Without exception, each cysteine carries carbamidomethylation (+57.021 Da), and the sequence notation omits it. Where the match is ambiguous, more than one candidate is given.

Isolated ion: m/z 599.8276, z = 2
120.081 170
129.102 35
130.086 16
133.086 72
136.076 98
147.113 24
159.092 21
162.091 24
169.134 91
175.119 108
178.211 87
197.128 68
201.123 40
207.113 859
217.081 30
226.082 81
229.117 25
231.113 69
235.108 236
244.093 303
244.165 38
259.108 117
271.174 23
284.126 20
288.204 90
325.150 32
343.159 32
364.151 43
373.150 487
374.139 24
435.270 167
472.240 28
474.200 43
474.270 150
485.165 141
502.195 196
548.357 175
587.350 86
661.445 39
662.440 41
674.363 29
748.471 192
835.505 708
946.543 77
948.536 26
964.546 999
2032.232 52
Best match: SFESSLIFLR
Reliability: high, 99%
Close rivals: none
Modified residues: none
Elemental formula: C56H87N13O16
Calculated monoisotopic mass: 1197.6394 Da
Matched intensity: 61%
Cleavages seen: 8 of 9
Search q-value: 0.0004
Precursor neutral mass: 1197.641 Da
Termini: one end was not made by the enzyme
Interpreted peaks:
F immonium 120.081
y1 175.119
internal-SL 201.123
a2 207.113
internal-ES 217.081
b2 235.108
y2-NH3 271.174
y2 288.204
b3 364.151
y3 435.270
y4 548.357
y5 661.445
y6 748.471
y7 835.505
y8-H2O 946.543
y8 964.546

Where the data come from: Species listed for the study: Spodoptera frugiperda and Trichoplusia ni. Sample conditions: strain: High Five; material: cells; extract: tryptic peptides, high pH reversed-phase prefractionated; method: MaxQuant Andromeda peak list, HCD FTMS. Proteolysis was carried out with trypsin. The peak lists were processed by MaxQuant, which moves fragments of known charge to their 1+ m/z.